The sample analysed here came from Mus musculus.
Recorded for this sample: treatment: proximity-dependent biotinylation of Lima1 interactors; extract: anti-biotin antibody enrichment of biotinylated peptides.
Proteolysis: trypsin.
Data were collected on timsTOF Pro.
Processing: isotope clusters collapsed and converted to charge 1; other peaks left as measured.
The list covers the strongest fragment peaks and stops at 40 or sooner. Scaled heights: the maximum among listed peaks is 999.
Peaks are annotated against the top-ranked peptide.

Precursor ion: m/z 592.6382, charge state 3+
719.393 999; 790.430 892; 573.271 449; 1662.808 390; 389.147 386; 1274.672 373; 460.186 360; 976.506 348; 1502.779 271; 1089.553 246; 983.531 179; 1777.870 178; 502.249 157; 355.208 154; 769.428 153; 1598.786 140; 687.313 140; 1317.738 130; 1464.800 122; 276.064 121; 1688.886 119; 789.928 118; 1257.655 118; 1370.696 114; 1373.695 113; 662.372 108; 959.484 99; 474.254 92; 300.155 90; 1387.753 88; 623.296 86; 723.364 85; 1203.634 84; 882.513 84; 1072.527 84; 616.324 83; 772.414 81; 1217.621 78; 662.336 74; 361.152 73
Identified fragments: 355.21 [y3 +HAK]; 662.37 [y6 +GLH]; 719.39 [y7 +G]; 790.43 [y8 +A]; 976.51 [y9 +W]; 1203.63 [y11 +IN]; 1274.67 [y12 +A]; 1387.75 [y13 +I]; 1502.78 [y14 +D]; 1662.81 [y15 +C[Carbamidomethyl]]; 389.15 [b3 +IC[Carbamidomethyl]D]; 573.27 [b5 +IA]; 474.25 [y4-H2O]; 959.48 [y9-NH3]; 1257.66 [y12-NH3]; 361.15 [a3]; 276.06 [int. C[Carbamidomethyl]D]; 300.16 [int. DIA]; 460.19 [int. C[Carbamidomethyl]DIA]
Sequences that fit:
#1 IC[Carbamidomethyl]DIAINWAGGLHHAK [99%]
Mods: carbamidomethylation on C2
Chemical formula: C79H122N24O21S
Calculated mass: 1774.8937 Da
Precursor error: -0.5 ppm
Share of listed intensity explained: 68%
Bonds covered: 10 of 15
Source protein: Histone deacetylase 3 (Hdac3, O88895)
Position in protein: 122-137
Measured neutral mass: 1774.893 Da